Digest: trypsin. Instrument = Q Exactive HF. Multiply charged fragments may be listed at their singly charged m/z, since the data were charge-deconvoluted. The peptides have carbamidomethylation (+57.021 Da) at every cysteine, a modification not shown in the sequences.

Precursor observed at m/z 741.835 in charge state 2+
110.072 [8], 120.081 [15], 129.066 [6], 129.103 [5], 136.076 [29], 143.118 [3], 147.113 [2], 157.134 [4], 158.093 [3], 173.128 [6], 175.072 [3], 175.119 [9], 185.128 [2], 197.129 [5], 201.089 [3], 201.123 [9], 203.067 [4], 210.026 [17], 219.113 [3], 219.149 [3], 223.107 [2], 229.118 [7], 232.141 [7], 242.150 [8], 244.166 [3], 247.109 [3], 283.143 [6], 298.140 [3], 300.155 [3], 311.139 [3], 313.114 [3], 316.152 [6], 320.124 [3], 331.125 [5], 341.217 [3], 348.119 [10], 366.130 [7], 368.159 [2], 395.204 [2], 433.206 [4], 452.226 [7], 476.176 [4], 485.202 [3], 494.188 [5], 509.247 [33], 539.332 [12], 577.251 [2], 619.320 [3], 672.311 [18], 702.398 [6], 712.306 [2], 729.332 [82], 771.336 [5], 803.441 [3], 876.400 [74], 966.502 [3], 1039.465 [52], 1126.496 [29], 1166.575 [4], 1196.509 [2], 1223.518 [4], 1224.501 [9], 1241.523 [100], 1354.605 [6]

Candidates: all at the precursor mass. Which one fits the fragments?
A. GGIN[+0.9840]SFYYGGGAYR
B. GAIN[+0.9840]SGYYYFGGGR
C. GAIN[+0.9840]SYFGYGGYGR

The answer is C, GAIN[+0.9840]SYFGYGGYGR.

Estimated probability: 99%
Assignments:
1241.52 → y11
729.33 → y7
876.40 → y8
1039.47 → y9
509.25 → y5
136.08 → imm. Y
1126.50 → y10
672.31 → y6
120.08 → imm. F
348.12 → int. N[+0.9840]SY-18
175.12 → y1
1224.50 → y11-17
201.12 → int. IN[+0.9840]-28
242.15 → b3
229.12 → int. IN[+0.9840]
232.14 → y2
366.13 → int. N[+0.9840]SY
452.23 → y4
316.15 → int. IN[+0.9840]S
283.14 → int. YF-28
1354.61 → y12
129.07 → b2
157.13 → int. AI-28
1223.52 → y11-18
203.07 → int. N[+0.9840]S
158.09 → y1-17
311.14 → int. YF
175.07 → int. N[+0.9840]S-28
300.16 → int. AIN[+0.9840]
298.14 → int. IN[+0.9840]S-18
712.31 → y7-17
368.16 → int. YFG
185.13 → int. AI
395.20 → y3